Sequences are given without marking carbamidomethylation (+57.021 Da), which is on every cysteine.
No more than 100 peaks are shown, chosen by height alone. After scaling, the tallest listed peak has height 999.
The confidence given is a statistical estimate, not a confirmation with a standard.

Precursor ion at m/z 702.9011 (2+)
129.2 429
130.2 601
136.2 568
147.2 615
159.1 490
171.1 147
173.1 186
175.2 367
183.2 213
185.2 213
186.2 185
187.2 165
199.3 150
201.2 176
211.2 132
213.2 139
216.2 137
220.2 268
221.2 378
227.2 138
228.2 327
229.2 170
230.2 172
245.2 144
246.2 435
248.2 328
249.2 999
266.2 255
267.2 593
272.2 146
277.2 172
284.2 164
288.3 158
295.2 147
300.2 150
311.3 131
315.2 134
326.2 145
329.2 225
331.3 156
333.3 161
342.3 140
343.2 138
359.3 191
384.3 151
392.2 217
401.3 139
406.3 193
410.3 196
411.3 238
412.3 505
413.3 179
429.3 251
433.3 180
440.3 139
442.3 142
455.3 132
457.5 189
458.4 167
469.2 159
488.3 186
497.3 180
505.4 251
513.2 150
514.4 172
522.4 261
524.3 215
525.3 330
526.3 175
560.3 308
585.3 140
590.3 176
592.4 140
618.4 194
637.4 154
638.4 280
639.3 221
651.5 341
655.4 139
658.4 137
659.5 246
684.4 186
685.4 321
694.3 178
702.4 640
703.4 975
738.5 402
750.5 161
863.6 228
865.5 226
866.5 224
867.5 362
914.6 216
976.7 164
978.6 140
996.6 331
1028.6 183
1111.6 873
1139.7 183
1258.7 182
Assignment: QHYLLVEYLVK
ID confidence: almost certain
Other possibilities: nothing close
Mods: none; Error: +4.5 ppm; Observed mass: 1403.788 Da
Peak annotations: 249.2 b2-NH3, 147.2 y1, 136.2 immonium Y, 412.3 b3-NH3, 246.2 y2, 129.2 y1-H2O, 651.5 y5, 525.3 b4-NH3, 248.2 b2-H2O, 228.2 y2-H2O, 638.4 b5-NH3, 522.4 y4, 266.2 b2, 429.3 b3, 505.4 y4-NH3, 411.3 b3-H2O, 863.6 y7, 865.5 b7-H2O, 524.3 b4-H2O, 359.3 y3, 1028.6 b8-H2O, 1139.7 y9, 1258.7 b10, 413.3 b3-NH3 iso1, 976.7 y8, 750.5 y6, 637.4 b5-H2O, 326.2 y5^2, 342.3 y3-NH3, 655.4 b5, 401.3 a3

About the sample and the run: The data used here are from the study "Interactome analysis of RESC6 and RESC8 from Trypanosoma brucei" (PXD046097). Sample source (organism): Trypanosoma brucei. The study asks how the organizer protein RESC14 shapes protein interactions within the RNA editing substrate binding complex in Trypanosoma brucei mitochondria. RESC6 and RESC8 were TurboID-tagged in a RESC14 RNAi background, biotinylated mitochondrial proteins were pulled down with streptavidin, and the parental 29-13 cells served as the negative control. Sample details: strain: procyclic form 29-13; material: mitochondrial extract; extract: streptavidin pulldown of biotinylated proteins; genotype: parental (no TurboID). Proteins were subjected to digestion with trypsin. MS/MS on Orbitrap Fusion Lumos, fragmentation by HCD. The fragment scans are low resolution (about ±0.5 m/z).